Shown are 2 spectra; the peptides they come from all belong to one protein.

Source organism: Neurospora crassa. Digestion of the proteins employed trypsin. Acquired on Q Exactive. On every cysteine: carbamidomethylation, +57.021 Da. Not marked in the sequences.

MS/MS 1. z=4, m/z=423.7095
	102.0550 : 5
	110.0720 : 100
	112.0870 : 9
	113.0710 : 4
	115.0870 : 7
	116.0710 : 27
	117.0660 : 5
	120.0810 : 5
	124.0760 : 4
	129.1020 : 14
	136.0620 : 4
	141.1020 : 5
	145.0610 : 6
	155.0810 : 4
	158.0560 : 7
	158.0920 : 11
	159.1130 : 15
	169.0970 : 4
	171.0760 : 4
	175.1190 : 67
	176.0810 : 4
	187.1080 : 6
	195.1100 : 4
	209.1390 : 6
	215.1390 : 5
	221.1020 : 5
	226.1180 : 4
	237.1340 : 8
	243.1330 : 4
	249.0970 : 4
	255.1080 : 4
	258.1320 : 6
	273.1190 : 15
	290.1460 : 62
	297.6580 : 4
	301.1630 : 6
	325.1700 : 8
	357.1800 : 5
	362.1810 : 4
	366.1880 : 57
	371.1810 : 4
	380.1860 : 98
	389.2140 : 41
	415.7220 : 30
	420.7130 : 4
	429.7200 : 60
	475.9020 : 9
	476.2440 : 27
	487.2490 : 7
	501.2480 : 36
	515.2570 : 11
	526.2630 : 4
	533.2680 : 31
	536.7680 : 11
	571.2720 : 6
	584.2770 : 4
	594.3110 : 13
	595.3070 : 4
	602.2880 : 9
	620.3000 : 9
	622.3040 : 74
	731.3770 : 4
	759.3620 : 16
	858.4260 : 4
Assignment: GSRPSHHVE[+14.0157]ASGSVDR
Reliability: high
Fragment ions: {"175.1190": "y1", "290.1460": "y2", "389.2140": "y3", "195.1100": "y3 2+", "476.2440": "y4", "533.2680": "y5", "620.3000": "y6", "145.0610": "b2", "301.1630": "b3", "622.3040": "b6", "759.3620": "b7", "380.1860": "b7 2+", "858.4260": "b8", "429.7200": "b8 2+", "501.2480": "b9 2+", "536.7680": "b10 2+", "158.0920": "y1-NH3", "273.1190": "y2-NH3", "515.2570": "y5-H2O", "258.1320": "y5-H2O 2+", "602.2880": "y6-H2O", "371.1810": "b7-H2O 2+", "420.7130": "b8-H2O 2+", "117.0660": "a2", "594.3110": "a6", "159.1130": "internal-SV-CO", "169.0970": "internal-SV-H2O", "187.1080": "internal-SV", "209.1390": "internal-HV-CO", "215.1390": "internal-VE[+14.0157]-CO", "237.1340": "internal-HV", "243.1330": "internal-VE[+14.0157]", "110.0720": "immonium H", "112.0870": "immonium R-NH3"}

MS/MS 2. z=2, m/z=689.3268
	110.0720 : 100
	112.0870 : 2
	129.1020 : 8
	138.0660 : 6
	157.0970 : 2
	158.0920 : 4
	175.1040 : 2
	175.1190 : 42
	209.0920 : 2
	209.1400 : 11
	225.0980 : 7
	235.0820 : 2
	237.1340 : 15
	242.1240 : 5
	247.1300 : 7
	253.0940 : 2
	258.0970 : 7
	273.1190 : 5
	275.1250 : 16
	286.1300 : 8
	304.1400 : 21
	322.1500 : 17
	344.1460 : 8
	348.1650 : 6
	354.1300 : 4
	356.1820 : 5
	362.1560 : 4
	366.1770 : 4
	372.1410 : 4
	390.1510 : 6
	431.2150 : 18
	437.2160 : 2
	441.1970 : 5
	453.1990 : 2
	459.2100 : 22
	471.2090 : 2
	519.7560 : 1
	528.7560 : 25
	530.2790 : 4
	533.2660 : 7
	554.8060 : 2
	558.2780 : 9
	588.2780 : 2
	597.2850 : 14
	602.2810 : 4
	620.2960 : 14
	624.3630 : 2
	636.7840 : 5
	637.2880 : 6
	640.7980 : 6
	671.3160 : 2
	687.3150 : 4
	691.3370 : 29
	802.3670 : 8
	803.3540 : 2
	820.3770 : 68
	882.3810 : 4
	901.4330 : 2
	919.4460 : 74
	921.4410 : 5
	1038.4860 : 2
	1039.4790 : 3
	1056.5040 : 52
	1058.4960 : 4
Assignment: PSHHVEASGSVDR
Reliability: very high
Fragment ions: {"175.1190": "y1", "533.2660": "y5", "620.2960": "y6", "691.3370": "y7", "820.3770": "y8", "919.4460": "y9", "1056.5040": "y10", "528.7560": "y10 2+", "597.2850": "y11 2+", "640.7980": "y12 2+", "322.1500": "b3", "459.2100": "b4", "558.2780": "b5", "687.3150": "b6", "158.0920": "y1-NH3", "273.1190": "y2-NH3", "802.3670": "y8-H2O", "803.3540": "y8-NH3", "901.4330": "y9-H2O", "1038.4860": "y10-H2O", "1039.4790": "y10-NH3", "519.7560": "y10-H2O 2+", "588.2780": "y11-H2O 2+", "304.1400": "b3-H2O", "441.1970": "b4-H2O", "157.0970": "a2", "431.2150": "a4", "530.2790": "a5", "209.1400": "internal-HV-CO", "225.0980": "internal-SH", "237.1340": "internal-HV", "247.1300": "internal-HH-CO", "275.1250": "internal-HH", "344.1460": "internal-SHH-H2O", "348.1650": "internal-HVE-H2O", "362.1560": "internal-SHH", "366.1770": "internal-HVE", "437.2160": "internal-HVEA", "110.0720": "immonium H", "112.0870": "immonium R-NH3"}

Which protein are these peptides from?
40S ribosomal protein S19 (NCU07826, Q7SBD8).

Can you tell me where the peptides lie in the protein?
GSRPSHHVEASGSVDR (87-102), PSHHVEASGSVDR (90-102).

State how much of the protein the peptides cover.
16 of its 149 residues (11%).